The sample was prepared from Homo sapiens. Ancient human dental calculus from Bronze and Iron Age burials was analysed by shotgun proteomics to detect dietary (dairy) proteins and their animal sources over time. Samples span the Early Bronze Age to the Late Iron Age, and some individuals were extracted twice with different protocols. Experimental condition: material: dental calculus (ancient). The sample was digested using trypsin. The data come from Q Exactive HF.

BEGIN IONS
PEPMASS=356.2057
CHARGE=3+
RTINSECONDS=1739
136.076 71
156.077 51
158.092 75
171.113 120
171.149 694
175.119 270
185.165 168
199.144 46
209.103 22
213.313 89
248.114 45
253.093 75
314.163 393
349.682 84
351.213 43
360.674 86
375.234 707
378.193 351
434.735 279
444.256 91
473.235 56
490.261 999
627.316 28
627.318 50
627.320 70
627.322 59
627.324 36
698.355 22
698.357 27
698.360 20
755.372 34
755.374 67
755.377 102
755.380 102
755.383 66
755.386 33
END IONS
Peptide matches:
* VVLGAHN(deam)LSR (99%)
Modified residues: deamidation on N7
Calculated monoisotopic mass: 1065.5931 Da
Precursor error: +2.0 ppm
Explained intensity: 79%
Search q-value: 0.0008
Neutral mass: 1065.595 Da
Order not fixed by the main ion series: L8-S9
Fragment assignments: y1-NH3 158.092; LG internal 171.113; a2 171.149; y1 175.119; b2 199.144; AH internal 209.103; HN(deam) internal 253.093; y5^2 314.163; y6^2 349.682; y3 375.234; y7^2 378.193; y8^2 434.735; y4-NH3 473.235; y4 490.261; y5 627.320; y6 698.357; y7 755.380